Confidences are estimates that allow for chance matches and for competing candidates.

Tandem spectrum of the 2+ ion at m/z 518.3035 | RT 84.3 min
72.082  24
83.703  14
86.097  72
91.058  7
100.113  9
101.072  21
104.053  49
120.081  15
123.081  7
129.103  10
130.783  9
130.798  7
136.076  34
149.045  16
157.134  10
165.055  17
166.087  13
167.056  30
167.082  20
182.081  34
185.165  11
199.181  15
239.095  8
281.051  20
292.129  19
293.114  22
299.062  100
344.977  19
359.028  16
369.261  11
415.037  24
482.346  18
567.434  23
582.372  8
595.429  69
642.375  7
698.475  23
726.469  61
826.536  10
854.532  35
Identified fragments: 182.081 (y(1)), 369.261 (b(3)), 482.346 (b(4)), 595.429 (b(5)), 726.469 (b(6)), 854.532 (b(7)), 292.129 (y(2)-H2O), 293.114 (y(2)-NH3), 185.165 (a(2)), 567.434 (a(5)), 698.475 (a(6)), 826.536 (a(7)), 72.082 (immonium V), 86.097 (immonium L/I), 101.072 (immonium Q), 104.053 (immonium M), 136.076 (immonium Y)
Matches:
1. VIRLIMQY, 99%
PTMs: none
Formula: C48H82N12O11S
Calculated mass: 1034.5947 Da
Share of listed intensity explained: 57%
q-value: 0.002
Species: Homo sapiens

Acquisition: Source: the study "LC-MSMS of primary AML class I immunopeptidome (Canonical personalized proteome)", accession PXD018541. Sample species: Homo sapiens. The workflow contained no protease digestion step. Spectra from Q Exactive HF.